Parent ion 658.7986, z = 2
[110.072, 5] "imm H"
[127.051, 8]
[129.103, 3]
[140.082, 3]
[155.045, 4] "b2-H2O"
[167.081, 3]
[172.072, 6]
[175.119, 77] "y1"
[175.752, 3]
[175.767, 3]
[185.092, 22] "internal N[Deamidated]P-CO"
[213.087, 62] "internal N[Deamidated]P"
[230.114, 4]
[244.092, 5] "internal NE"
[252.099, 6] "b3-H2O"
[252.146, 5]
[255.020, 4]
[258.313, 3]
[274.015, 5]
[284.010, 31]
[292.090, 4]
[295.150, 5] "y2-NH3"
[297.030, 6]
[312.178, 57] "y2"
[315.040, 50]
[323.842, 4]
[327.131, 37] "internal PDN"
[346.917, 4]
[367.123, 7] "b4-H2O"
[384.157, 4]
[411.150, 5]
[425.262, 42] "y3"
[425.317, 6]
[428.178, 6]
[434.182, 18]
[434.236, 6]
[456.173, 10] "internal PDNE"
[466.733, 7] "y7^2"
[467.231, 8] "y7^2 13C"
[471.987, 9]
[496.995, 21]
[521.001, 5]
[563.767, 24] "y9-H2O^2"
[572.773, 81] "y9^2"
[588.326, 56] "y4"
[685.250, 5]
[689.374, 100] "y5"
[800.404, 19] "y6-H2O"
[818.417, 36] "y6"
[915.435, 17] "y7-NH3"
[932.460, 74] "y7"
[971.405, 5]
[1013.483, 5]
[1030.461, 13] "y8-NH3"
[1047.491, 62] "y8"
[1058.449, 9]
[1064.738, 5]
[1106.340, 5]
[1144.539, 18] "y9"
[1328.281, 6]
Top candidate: GN[Deamidated]PDNETYLHR
Certainty: fairly high
Alternative assignments: GNPDNETYLHR at M+1, very low
The extra dalton could be deamidation or an isotope peak.
Modifications: deamidation on N2; Molecular formula: C55H81N17O21; Monoisotopic mass: 1315.5793 Da; Precursor mass error: +2.5 ppm; Order not shown by the fragments: G1-N2

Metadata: The sample was obtained from Homo sapiens. Fragmented using HCD.